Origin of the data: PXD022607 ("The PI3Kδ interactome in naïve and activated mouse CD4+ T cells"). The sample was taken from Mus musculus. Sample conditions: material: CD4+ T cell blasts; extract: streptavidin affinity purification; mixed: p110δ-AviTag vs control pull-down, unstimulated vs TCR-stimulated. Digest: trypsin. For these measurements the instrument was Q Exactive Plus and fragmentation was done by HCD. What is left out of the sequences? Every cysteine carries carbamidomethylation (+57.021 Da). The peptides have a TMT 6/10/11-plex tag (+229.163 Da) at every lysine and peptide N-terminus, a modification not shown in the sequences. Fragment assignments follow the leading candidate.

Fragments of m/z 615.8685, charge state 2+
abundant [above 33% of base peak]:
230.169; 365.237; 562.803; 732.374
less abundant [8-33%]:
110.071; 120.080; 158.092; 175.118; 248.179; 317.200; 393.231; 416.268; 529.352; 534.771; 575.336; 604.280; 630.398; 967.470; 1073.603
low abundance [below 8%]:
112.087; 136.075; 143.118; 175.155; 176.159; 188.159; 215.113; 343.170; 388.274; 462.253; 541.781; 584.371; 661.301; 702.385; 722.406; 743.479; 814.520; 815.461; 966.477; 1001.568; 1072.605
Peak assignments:
y_1: 175.12
y_7: 702.39
y_8: 815.46
b_1: 317.20
b_2: 416.27
b_3: 529.35
b_4: 630.40
b_5: 743.48
b_6: 814.52
y_1-NH3: 158.09
y_2-NH3: 215.11
a_2: 388.27
imm(R-NH3): 112.09
whole tag: 230.17
Peptide call: SVLTLANAGR
Posterior probability: 0.99
Mods: only the fixed ones; Theoretical neutral mass: 1229.7295 Da; Precursor error: -5.7 ppm; Share of listed intensity explained: 35%; From protein: Serine/threonine-protein kinase SMG1 (Smg1, Q8BKX6); Location: 1143-1152; Taxon: Mus musculus; Observed mass: 1229.722 Da; Order taken from the database: N7-G9